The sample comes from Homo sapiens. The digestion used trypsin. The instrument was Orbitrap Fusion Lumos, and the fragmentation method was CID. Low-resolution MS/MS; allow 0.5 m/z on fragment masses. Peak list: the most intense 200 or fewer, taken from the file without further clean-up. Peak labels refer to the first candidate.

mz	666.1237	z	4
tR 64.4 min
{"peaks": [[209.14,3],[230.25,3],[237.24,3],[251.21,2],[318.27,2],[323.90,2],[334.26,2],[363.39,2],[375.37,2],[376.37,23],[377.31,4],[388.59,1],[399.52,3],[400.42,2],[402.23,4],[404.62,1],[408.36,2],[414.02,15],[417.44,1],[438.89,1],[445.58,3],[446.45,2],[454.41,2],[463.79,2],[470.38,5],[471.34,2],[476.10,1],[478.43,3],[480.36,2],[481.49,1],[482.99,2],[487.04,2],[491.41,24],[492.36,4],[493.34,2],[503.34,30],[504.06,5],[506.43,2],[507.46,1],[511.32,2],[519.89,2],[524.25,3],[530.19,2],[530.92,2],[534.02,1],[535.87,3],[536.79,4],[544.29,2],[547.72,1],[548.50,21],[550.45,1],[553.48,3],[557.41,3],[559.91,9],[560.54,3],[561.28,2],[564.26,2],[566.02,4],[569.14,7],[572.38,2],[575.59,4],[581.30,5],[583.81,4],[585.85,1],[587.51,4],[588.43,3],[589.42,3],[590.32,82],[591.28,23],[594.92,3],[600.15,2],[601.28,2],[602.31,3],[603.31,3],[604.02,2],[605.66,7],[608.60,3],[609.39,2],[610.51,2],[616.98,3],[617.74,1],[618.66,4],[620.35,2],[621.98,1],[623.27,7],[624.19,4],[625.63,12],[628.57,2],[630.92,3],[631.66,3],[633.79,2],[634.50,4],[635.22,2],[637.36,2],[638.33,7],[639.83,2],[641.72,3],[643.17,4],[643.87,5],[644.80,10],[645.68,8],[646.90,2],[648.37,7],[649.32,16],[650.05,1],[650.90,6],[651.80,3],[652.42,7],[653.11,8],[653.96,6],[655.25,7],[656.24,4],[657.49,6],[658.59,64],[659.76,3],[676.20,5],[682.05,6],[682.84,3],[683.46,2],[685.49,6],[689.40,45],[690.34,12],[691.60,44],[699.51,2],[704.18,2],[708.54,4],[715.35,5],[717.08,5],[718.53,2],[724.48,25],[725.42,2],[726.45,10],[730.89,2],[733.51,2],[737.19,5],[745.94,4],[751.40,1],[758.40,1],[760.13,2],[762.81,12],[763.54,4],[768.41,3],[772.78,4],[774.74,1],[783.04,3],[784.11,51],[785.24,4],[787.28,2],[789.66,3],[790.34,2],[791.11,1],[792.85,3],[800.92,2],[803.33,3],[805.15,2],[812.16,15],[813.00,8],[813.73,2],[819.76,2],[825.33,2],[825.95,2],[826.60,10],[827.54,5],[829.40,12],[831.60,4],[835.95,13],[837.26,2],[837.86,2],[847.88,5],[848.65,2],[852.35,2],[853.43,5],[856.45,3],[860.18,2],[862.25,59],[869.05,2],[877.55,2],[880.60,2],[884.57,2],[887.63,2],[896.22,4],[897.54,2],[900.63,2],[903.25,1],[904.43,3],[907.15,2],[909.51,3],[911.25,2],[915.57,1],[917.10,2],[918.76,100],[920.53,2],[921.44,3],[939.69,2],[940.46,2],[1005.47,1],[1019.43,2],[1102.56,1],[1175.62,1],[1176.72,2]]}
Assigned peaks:
376.37,y1 +K[TMT6plex]
491.41,y2 +D
590.32,y3 +V
689.40,y4 +V
826.60,y5 +H
414.02,y5²⁺
548.50,y8²⁺ +GVI
829.40,y13²⁺
503.34,b5²⁺
559.91,b6²⁺ +I
625.63,b7²⁺ +M
726.45,b9²⁺ +TT
784.11,b10²⁺ +N[Deamidated]
862.25,b12²⁺ +GV
918.76,b13²⁺ +I
658.59,b14³⁺ +H
691.60,b15³⁺ +V
724.48,b16³⁺ +V
762.81,b17³⁺ +D
377.31,y1+i
492.36,y2+i
591.28,y3+i
690.34,y4+i
827.54,y5+i
Candidates: {"[TMT6plex]-SK[TMT6plex]ESDIMTTN[Deamidated]GVIHVVDK[TMT6plex]": 0.95}
PTMs: a TMT 6/10/11-plex tag on the N-terminus, a TMT 6/10/11-plex tag on K2, deamidation on N10 and a TMT 6/10/11-plex tag on K18
Monoisotopic mass: 2660.4664 Da
Precursor error: -0.2 ppm
Matched intensity: 56%
Bonds covered: 11 of 17
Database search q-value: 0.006
Protein: Periostin (POSTN, Q15063)
Organism: Homo sapiens
Order not fixed by the main ion series: S1-D5, G11-V12